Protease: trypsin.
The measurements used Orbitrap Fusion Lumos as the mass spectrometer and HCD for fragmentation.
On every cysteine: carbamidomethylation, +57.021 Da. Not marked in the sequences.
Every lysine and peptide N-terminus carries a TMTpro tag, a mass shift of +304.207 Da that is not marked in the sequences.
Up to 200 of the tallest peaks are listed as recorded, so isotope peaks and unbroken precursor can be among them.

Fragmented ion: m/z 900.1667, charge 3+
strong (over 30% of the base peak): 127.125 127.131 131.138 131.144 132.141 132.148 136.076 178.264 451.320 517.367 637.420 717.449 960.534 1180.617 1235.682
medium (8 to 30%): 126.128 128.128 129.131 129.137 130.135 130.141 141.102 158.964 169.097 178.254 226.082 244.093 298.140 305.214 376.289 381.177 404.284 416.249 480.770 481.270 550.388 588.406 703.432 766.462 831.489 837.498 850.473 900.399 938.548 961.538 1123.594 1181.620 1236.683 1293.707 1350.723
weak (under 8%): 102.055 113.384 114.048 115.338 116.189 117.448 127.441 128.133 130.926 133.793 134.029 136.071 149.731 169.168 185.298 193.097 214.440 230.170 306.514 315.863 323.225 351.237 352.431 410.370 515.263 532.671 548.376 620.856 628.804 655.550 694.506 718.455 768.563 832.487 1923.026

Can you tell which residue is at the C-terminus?
That is lysine (K).

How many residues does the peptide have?
20 residues.

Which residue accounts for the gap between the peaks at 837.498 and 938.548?
The gap comes to 101.050. The residue that fits is threonine (T), residue mass 101.048.

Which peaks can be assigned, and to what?
102.055 E immonium
126.128 reporter ion
127.125 reporter ion
127.131 reporter ion
128.128 reporter ion
128.133 reporter ion
129.131 reporter ion
129.137 reporter ion
130.135 reporter ion
130.141 reporter ion
131.138 reporter ion
131.144 reporter ion
132.141 reporter ion
132.148 reporter ion
136.076 Y immonium
141.102 int PA-CO
169.097 int PA
226.082 int EN-H2O
244.093 int EN
298.140 int PAE
305.214 whole tag
376.289 a1
404.284 b1
451.320 y1
517.367 b2
550.388 y2
588.406 b3
637.420 y3
717.449 b4
718.455 b4 iso1
766.462 y4
831.489 b5
832.487 b5 iso1
837.498 y5
938.548 y6
960.534 b6
961.538 b6 iso1
1123.594 b7
1180.617 b8
1181.620 b8 iso1
1235.682 y9
1236.683 y9 iso1
1293.707 b9
1350.723 b10

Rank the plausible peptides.
VLAENEYGIGLPAETAESVK [secure]

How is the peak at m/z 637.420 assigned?
At m/z 637.420 the ion is y3, which denotes the last 3 residues (SVK), charge 1+.